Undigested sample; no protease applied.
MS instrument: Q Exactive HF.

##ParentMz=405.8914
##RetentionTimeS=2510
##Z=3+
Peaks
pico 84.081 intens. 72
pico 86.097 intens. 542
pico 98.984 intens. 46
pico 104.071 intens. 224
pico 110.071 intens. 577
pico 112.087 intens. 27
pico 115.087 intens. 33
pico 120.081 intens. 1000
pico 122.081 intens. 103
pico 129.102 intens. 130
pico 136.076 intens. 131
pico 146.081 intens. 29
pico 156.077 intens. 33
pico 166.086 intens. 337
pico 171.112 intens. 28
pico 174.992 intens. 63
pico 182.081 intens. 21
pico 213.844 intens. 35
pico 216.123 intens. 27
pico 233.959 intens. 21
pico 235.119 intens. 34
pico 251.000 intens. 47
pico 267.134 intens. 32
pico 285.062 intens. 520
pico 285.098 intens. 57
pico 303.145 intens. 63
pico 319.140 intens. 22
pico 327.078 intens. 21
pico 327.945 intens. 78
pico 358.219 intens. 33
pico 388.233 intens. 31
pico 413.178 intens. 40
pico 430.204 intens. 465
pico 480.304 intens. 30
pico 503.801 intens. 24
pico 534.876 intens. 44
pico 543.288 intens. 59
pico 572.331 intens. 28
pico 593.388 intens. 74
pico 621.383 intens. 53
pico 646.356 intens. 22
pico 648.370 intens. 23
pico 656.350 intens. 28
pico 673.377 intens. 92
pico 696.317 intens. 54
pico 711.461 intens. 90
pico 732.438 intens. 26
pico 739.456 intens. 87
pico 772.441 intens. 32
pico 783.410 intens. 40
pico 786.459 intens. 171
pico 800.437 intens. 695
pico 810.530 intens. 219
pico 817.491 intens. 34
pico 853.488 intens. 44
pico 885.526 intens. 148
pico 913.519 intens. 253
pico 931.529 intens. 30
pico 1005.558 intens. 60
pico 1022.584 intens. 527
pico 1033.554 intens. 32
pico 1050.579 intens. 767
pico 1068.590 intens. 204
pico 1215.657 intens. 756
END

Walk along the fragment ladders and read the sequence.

The precursor, m/z 405.8914 with charge state 3+, has neutral mass 1214.652 Da.

y ladder, read from the C-terminal end, beginning with water plus a proton (19.018):
y1 166.086: +147.068 = F
y2 303.145: +137.059 = H
y4 572.331: +269.186 = a gap (could be L/I + R, in either order)
y5 673.377: +101.046 = T
y6 786.459: +113.082 = L/I
MH+ exceeds the last y ion by 429.20, corresponding to an unread stretch

The b-ion series, read from the N-terminus, with a start of 1.007 (one proton):
b(n) 430.204: +429.197 = an unread stretch
b(n) 543.288: +113.084 = L/I
b(n) 800.437: +257.149 = a gap (could be E + K, or R + T, in either order)
b(n) 913.519: +113.082 = L/I
b(n) 1050.579: +137.060 = H
MH+ - H2O - last b ion: 147.07 = F

From b 800.437, y 572.331 and the neutral mass: 156.10 = R

Result: [429.197 Da]LTRLHF, incomplete where a mass is shown. Read L as L or I.

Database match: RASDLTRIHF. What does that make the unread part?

Gap 429.197 -> RASD (429.197)
The peptide's calculated mass is 1214.652 Da.

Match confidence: 99%
Peak assignments:
mz,ion
86.097,immonium L/I
110.071,immonium H
112.087,immonium R-NH3
120.081,immonium F
166.086,y1
303.145,y2
413.178,b4-NH3
430.204,b4
543.288,b5
572.331,y4
656.350,y5-NH3
673.377,y5
772.441,a7
783.410,b7-NH3
786.459,y6
800.437,b7
885.526,a8
913.519,b8
1022.584,a9
1033.554,b9-NH3
1050.579,b9
1215.657,precursor